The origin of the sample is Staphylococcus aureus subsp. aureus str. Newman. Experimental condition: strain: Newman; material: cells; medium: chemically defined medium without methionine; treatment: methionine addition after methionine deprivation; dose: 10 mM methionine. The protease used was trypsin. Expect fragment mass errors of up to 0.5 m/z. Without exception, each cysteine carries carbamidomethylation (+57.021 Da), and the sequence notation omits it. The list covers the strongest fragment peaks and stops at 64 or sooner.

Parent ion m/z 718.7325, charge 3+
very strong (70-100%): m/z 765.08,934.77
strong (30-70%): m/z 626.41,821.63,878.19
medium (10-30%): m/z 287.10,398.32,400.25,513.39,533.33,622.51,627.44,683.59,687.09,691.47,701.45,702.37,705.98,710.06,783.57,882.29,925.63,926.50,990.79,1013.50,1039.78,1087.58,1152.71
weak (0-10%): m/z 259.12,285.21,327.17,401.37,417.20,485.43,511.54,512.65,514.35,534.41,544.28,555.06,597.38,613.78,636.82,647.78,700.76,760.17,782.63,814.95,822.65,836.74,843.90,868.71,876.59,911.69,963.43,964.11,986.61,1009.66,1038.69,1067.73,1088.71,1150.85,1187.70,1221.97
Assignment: [Delta:H(2)C(2)]-LFILLVGERPEEVTDLER
Confidence in the match: 0.85
Runners-up: something else, 0.15
Mods: an acetaldehyde adduct on the N-terminus; Calculated mass: 2153.1732 Da; Matched intensity: 59%; Precursor neutral mass: 2153.176 Da
Fragment ions:
259.12 a2
287.10 b2 or y2-NH3
400.25 b3
401.37 b3 M+1
417.20 y3
485.43 a4
513.39 b4
544.28 y9²⁺
622.51 y10²⁺
626.41 b5
627.44 b5 M+1
647.78 b11²⁺
687.09 y11²⁺
765.08 y13²⁺
782.63 b7
821.63 y14²⁺
878.19 y15²⁺
911.69 b8
934.77 y16²⁺
990.79 b17²⁺
1067.73 b9
1087.58 y9
1088.71 y9 M+1